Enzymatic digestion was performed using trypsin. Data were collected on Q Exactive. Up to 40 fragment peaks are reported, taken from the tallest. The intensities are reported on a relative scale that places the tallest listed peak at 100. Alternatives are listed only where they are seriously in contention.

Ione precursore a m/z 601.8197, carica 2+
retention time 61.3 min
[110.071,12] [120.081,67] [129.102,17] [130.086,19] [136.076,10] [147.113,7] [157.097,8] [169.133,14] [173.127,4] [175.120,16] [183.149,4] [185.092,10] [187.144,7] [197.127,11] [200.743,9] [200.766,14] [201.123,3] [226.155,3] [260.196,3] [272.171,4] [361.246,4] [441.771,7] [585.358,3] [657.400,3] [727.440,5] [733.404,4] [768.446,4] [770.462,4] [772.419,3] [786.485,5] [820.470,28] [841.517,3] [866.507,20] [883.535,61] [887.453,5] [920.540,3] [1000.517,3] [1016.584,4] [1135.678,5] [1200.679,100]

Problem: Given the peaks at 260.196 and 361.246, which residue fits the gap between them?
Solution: The match is threonine (T): gap 101.050, residue mass 101.048.

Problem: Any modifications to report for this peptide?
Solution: No modifications to list.

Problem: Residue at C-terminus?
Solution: K, that is, lysine.

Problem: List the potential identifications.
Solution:
  TTIDTYFTIK [99%]

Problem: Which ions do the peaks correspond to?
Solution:
* 147.11 = y1
* 260.20 = y2
* 361.25 = y3
* 772.42 = y6
* 887.45 = y7
* 1000.52 = y8
* 129.10 = y1-H2O
* 130.09 = y1-NH3
* 185.09 = b2-H2O
* 120.08 = F immonium
* 136.08 = Y immonium

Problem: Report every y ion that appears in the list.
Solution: y1, y2, y3, y6, y7 and y8.